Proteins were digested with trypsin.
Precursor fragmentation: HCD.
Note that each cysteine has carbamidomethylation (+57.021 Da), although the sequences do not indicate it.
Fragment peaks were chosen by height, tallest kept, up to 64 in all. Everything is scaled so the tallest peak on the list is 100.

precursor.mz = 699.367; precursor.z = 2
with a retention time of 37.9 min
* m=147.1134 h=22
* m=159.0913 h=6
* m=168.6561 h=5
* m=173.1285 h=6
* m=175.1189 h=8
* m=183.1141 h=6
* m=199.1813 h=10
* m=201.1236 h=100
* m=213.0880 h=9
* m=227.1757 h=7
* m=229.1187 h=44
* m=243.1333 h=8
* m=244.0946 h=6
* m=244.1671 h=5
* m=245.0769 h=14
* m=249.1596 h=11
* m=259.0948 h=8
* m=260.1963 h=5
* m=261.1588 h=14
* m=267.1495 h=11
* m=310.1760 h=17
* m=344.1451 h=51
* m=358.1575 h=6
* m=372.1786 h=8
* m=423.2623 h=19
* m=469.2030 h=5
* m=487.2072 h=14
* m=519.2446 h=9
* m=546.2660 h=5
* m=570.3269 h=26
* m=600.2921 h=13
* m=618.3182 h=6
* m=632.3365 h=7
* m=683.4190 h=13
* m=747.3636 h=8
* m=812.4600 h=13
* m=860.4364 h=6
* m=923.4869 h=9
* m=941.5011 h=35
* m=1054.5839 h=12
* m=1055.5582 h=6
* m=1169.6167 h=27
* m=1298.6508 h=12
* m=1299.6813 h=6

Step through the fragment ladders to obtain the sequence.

With a charge of 2+, the precursor at m/z 699.367 amounts to 1396.719 Da as a neutral molecule.

Starting from water plus a proton (19.018), the y series reads from the C-terminus:
y1 147.1134: +128.0956 = K
y2 310.1760: +163.0626 = Y
y3 423.2623: +113.0863 = L/I
y4 570.3269: +147.0646 = F
y5 683.4190: +113.0921 = L/I
y6 812.4600: +129.0410 = E
y7 941.5011: +129.0411 = E
y8 1054.5839: +113.0828 = L/I
y9 1169.6167: +115.0328 = D
y10 1298.6508: +129.0341 = E
Remainder from the last y ion to MH+: 99.08 = V

b series, read from the N-terminus, starting from a proton (1.007):
b2 229.1187: +228.1114 = a gap that may be D + L/I, or E + V, or M + P (this step gives no order)
b3 344.1451: +115.0264 = D

The match is VEDIEEIFLYK (calculated mass 1396.713 Da). The steps do not tell L from I, so the letters chosen there are not shown by the ladders.

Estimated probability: 99%
Explained peaks:
ion	m/z
y1 +K	147.1134
y2 +Y	310.1760
y3 +L	423.2623
y4 +F	570.3269
y5 +I	683.4190
y6 +E	812.4600
y7 +E	941.5011
y8 +I	1054.5839
y9 +D	1169.6167
y10 +E	1298.6508
b2 +VE	229.1187
b3 +D	344.1451
y7-H2O	923.4869
a2	201.1236
IE internal	243.1333
ED internal	245.0769
EE internal	259.0948
IF internal	261.1588
IEE internal	372.1786
EDIE internal	487.2072
EEIF internal	519.2446